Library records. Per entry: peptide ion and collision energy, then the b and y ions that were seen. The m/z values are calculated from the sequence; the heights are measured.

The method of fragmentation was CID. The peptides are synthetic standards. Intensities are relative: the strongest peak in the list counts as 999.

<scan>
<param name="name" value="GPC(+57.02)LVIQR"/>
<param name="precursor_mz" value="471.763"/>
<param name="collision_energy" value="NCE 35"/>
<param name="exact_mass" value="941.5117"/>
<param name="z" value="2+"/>
<peak_mz>155.081 175.119 258.169 303.178 314.711 315.112 394.726 416.262 428.196 443.252 515.330 527.265 628.414 640.349 768.407 788.445 885.497</peak_mz>
<i>52 128 29 354 434 434 317 996 447 428 999 589 717 272 174 314 2</i>
<ion>"b2+" "y1+" "y4++" "y2+" "y5++" "b3+" "y6++" "y3+" "b4+" "y7++" "y4+" "b5+" "y5+" "b6+" "b7+" "y6+" "y7+"</ion>
</scan>

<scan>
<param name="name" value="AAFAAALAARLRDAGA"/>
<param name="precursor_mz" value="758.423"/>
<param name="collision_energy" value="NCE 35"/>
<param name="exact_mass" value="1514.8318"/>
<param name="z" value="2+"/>
<peak_mz>218.114 290.150 333.140 361.187 415.236 432.224 489.242 503.261 507.296 514.306 542.815 578.333 592.357 602.326 613.852 616.345 649.870 685.389 687.382 687.386 713.899 722.905 829.464 900.501 914.521 1013.585 1027.605 1084.622 1155.659 1183.706 1226.696 1298.733 1444.802</peak_mz>
<i>3 101 55 91 7 132 20 62 21 20 77 310 27 30 86 140 109 100 171 171 580 999 49 74 27 31 31 51 29 14 12 23 1</i>
<ion>"y3+" "b3+" "y4+" "b4+" "y8++" "b5+" "y5+" "b6+" "y10++" "b11++" "y11++" "y12++" "b12++" "y6+" "y13++" "b7+" "b13++" "b14++" "b8+" "y14++" "b15++" "y15++" "y8+" "y9+" "b10+" "y10+" "b11+" "y11+" "y12+" "b12+" "y13+" "b13+" "y15+"</ion>
</scan>

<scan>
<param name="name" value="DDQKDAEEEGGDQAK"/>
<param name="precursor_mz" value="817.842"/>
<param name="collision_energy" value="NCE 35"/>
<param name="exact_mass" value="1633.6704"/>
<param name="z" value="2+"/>
<peak_mz>231.061 346.208 359.120 417.185 461.235 466.186 487.215 517.225 518.257 530.707 559.218 575.278 602.242 638.786 645.242 673.279 702.815 704.321 709.271 744.790 760.329 802.321 833.364 931.364 962.406 1033.443 1060.406 1117.428 1148.470 1174.449 1276.565 1289.476 1404.624 1417.535 1488.572</peak_mz>
<i>7 147 73 6 31 20 67 2 64 5 8 413 204 302 16 119 841 324 15 41 590 144 405 121 352 622 129 30 999 32 158 247 1 37 68</i>
<ion>"b2+" "y3+" "b3+" "y8++" "y4+" "b8++" "b4+" "y10++" "y5+" "b9++" "b10++" "y6+" "b5+" "y12++" "b12++" "b6+" "y13++" "y7+" "b13++" "b14++" "y14++" "b7+" "y8+" "b8+" "y9+" "y10+" "b9+" "b10+" "y11+" "b11+" "y12+" "b12+" "y13+" "b13+" "b14+"</ion>
</scan>

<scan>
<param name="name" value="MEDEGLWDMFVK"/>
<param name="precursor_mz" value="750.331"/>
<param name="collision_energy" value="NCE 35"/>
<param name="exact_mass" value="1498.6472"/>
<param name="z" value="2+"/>
<peak_mz>246.181 261.090 376.117 393.250 413.202 498.255 505.160 524.290 562.181 620.289 639.317 675.265 684.811 825.396 861.345 938.480 976.372 995.502 1107.412 1124.544 1239.571 1254.481 1353.549 1368.614</peak_mz>
<i>41 132 142 114 40 17 137 157 49 21 431 303 33 999 155 158 103 596 90 146 610 74 170 71</i>
<ion>"y2+" "b2+" "b3+" "y3+" "y6++" "y8++" "b4+" "y4+" "b5+" "y10++" "y5+" "b6+" "y11++" "y6+" "b7+" "y7+" "b8+" "y8+" "b9+" "y9+" "y10+" "b10+" "b11+" "y11+"</ion>
</scan>

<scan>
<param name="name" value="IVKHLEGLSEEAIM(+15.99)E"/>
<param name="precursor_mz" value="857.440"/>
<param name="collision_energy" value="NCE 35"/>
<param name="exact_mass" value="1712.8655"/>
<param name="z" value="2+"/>
<peak_mz>295.096 341.255 389.235 408.180 445.777 478.314 479.217 489.293 553.814 591.398 608.260 618.335 653.854 710.396 720.440 737.302 777.462 783.913 800.898 824.334 890.546 937.418 977.578 994.440 1106.620 1123.482 1235.663 1236.566 1306.700 1373.625 1419.784 1501.720 1566.820 1600.789</peak_mz>
<i>287 11 2 135 3 21 85 3 9 169 68 35 136 515 312 53 69 999 42 267 666 25 162 197 221 145 334 232 342 147 879 23 1 1</i>
<ion>"y2+" "b3+" "b7++" "y3+" "b8++" "b4+" "y4+" "b9++" "b10++" "b5+" "y5+" "b11++" "b12++" "b13++" "b6+" "y6+" "b7+" "b14++" "y14++" "y7+" "b8+" "y8+" "b9+" "y9+" "b10+" "y10+" "b11+" "y11+" "b12+" "y12+" "b13+" "y13+" "b14+" "y14+"</ion>
</scan>

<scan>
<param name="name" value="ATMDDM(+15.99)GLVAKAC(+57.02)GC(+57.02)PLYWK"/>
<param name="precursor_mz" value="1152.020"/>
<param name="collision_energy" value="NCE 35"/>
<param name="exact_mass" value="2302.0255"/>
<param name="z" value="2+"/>
<peak_mz>333.192 419.159 496.255 534.186 575.268 609.340 641.807 677.326 681.222 690.801 706.392 719.312 726.860 738.243 799.328 811.913 851.327 866.423 904.396 923.444 942.944 950.396 1000.457 1021.433 1065.978 1078.967 1083.475 1116.501 1154.512 1220.565 1282.607 1353.644 1380.596 1437.617 1452.713 1565.797 1597.648 1622.818 1694.700 1807.785 1970.848</peak_mz>
<i>166 20 250 15 168 103 83 22 134 73 613 66 13 83 88 142 127 261 233 511 792 420 330 480 315 194 763 654 173 232 627 999 192 111 450 82 289 121 20 82 78</i>
<ion>"y2+" "b4+" "y3+" "b5+" "b11++" "y4+" "y10++" "y11++" "b6+" "b13++" "y5+" "b14++" "y12++" "b7+" "b15++" "y14++" "b8+" "y6+" "b17++" "y7+" "y16++" "b9+" "y17++" "b10+" "y18++" "b19++" "y8+" "y19++" "y9+" "b12+" "y10+" "y11+" "b13+" "b14+" "y12+" "y13+" "b15+" "y14+" "b16+" "b17+" "b18+"</ion>
</scan>

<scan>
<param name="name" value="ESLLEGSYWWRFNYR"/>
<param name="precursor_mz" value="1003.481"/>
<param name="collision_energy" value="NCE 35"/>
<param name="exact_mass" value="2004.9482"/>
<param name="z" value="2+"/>
<peak_mz>330.166 338.182 443.250 452.225 564.280 572.293 599.294 629.314 645.812 689.328 704.338 716.346 717.839 755.395 782.360 834.894 838.902 879.409 895.444 916.426 938.960 941.474 1065.489 1127.553 1251.568 1290.617 1377.649 1407.669 1434.670 1554.738 1563.713 1668.781 1831.844</peak_mz>
<i>17 27 10 35 6 5 129 11 37 35 367 7 999 32 54 13 72 22 113 40 407 174 17 16 13 11 6 57 16 24 8 22 87</i>
<ion>"b3+" "y2+" "b4+" "y3+" "y7++" "b5+" "y4+" "b6+" "y8++" "y9++" "b11++" "b7+" "y10++" "y5+" "y11++" "b13++" "y12++" "b8+" "y13++" "b14++" "y14++" "y6+" "b9+" "y7+" "b10+" "y8+" "y9+" "b11+" "y10+" "b12+" "y11+" "b13+" "b14+"</ion>
</scan>

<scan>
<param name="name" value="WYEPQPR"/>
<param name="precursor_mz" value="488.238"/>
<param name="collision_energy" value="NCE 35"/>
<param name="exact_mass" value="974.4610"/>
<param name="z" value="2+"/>
<peak_mz>175.119 249.145 272.172 313.666 350.150 395.198 400.230 479.193 497.283 576.245 626.326 704.304 789.389 801.357</peak_mz>
<i>27 38 188 1 478 18 17 415 999 13 996 41 134 8</i>
<ion>"y1+" "y4++" "y2+" "y5++" "b2+" "y6++" "y3+" "b3+" "y4+" "b4+" "y5+" "b5+" "y6+" "b6+"</ion>
</scan>

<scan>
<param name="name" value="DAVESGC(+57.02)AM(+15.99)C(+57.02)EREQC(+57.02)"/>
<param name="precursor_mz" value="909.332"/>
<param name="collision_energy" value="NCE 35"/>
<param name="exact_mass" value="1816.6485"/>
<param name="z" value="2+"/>
<peak_mz>286.140 307.107 415.182 436.150 502.214 550.202 559.236 592.251 630.217 658.728 691.760 702.244 719.266 721.293 756.282 766.765 790.304 816.299 820.311 851.818 881.324 937.339 1028.359 1097.370 1099.396 1226.412 1259.427 1316.449 1382.513 1403.481 1511.556 1532.523 1631.592 1639.615</peak_mz>
<i>33 36 69 31 44 4 25 364 17 33 58 269 66 125 122 442 113 335 999 128 326 114 261 89 236 245 117 250 181 266 183 68 1 69</i>
<ion>"b3+" "y2+" "b4+" "y3+" "b5+" "y8++" "b6+" "y4+" "y9++" "y10++" "b12++" "y11++" "b7+" "y5+" "b13++" "y12++" "b8+" "y13++" "b14++" "y14++" "y6+" "b9+" "y7+" "b10+" "y8+" "b11+" "y9+" "y10+" "b12+" "y11+" "b13+" "y12+" "y13+" "b14+"</ion>
</scan>

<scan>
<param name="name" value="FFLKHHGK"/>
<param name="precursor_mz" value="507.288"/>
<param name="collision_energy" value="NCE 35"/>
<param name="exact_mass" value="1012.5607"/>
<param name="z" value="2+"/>
<peak_mz>147.113 204.134 268.665 295.144 303.677 337.195 341.193 360.219 405.724 408.228 433.753 434.235 478.252 536.323 606.347 673.382 719.431 810.441 866.500 867.462</peak_mz>
<i>38 138 6 536 13 7 325 267 79 200 394 394 999 100 360 65 626 348 74 354</i>
<ion>"y1+" "y2+" "b4++" "b2+" "y5++" "b5++" "y3+" "y6++" "b6++" "b3+" "y7++" "b7++" "y4+" "b4+" "y5+" "b5+" "y6+" "b6+" "y7+" "b7+"</ion>
</scan>

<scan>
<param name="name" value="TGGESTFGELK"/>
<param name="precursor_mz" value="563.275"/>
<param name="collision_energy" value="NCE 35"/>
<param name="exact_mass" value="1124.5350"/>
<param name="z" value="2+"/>
<peak_mz>159.076 216.098 260.197 297.168 345.140 347.692 389.239 391.208 432.173 446.261 455.729 484.240 512.751 533.220 593.329 680.289 694.377 737.310 781.409 866.353 910.452 967.473 979.437 1024.495</peak_mz>
<i>8 96 192 1 315 1 53 8 57 255 4 72 76 61 280 37 285 15 999 162 150 423 106 76</i>
<ion>"b2+" "b3+" "y2+" "y5++" "b4+" "y6++" "y3+" "y7++" "b5+" "y4+" "y8++" "y9++" "y10++" "b6+" "y5+" "b7+" "y6+" "b8+" "y7+" "b9+" "y8+" "y9+" "b10+" "y10+"</ion>
</scan>

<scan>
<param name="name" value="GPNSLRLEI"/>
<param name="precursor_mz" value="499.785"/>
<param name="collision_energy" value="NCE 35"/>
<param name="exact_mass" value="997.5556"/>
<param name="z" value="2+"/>
<peak_mz>155.081 261.145 265.668 269.124 313.174 322.211 356.156 365.727 374.229 422.748 434.238 469.241 471.274 530.330 625.342 643.414 730.446 738.426 844.489 867.468</peak_mz>
<i>25 26 1 31 6 1 67 3 54 45 999 62 114 349 208 248 275 203 156 336</i>
<ion>"b2+" "y2+" "y4++" "b3+" "b6++" "y5++" "b4+" "y6++" "y3+" "y7++" "b8++" "b5+" "y8++" "y4+" "b6+" "y5+" "y6+" "b7+" "y7+" "b8+"</ion>
</scan>